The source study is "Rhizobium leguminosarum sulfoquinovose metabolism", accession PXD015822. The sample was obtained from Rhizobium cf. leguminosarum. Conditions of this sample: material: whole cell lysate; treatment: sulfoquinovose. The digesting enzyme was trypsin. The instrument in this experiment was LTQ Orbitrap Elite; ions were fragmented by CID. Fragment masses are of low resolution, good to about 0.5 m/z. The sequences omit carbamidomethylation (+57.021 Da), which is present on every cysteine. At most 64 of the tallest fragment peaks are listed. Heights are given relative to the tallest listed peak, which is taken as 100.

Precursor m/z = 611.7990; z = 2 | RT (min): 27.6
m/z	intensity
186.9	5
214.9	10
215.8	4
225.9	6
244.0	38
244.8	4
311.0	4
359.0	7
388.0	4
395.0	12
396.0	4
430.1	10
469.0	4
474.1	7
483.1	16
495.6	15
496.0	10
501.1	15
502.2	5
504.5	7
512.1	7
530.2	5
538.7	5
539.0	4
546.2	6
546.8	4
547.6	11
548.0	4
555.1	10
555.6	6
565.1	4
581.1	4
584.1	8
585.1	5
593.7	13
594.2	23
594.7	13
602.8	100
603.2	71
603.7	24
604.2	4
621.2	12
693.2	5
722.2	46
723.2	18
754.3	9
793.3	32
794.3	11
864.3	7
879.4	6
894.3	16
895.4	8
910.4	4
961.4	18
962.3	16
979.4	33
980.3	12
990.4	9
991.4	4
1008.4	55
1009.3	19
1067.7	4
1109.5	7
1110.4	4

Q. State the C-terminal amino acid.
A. Lysine (K)

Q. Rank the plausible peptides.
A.
- ITNTATFDDPK (confidence 0.99)

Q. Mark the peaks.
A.
y2: 244.0
y3: 359.0
y4: 474.1
y5: 621.2
y6: 722.2
y7: 793.3
y8: 894.3
y9: 1008.4
y10: 1109.5
y10^2: 555.1
b4: 430.1
b5: 501.1
b8: 864.3
b9: 979.4
y9-H2O: 990.4
y9-H2O^2: 495.6
b5-H2O: 483.1
b6-H2O: 584.1
b9-H2O: 961.4
precursor-H2O^2: 602.8
b5 iso1: 502.2
y6 iso1: 723.2
y7 iso1: 794.3
y8 iso1: 895.4
b9 iso1: 980.3
y9-H2O iso1: 991.4
y9 iso1: 1009.3
y10 iso1: 1110.4

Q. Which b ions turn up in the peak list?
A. b4, b5, b8 and b9.

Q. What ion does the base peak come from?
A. Peak at m/z 602.8, assigned precursor-H2O^2: the whole peptide after loss of water.

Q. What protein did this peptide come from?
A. Sugar ABC transporter substrate-binding protein (A4U53_26550, A0A179BK64, Rhizobium leguminosarum), residues 393 to 403 (other genes whose proteins hold it: 8).

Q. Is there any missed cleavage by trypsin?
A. There are none.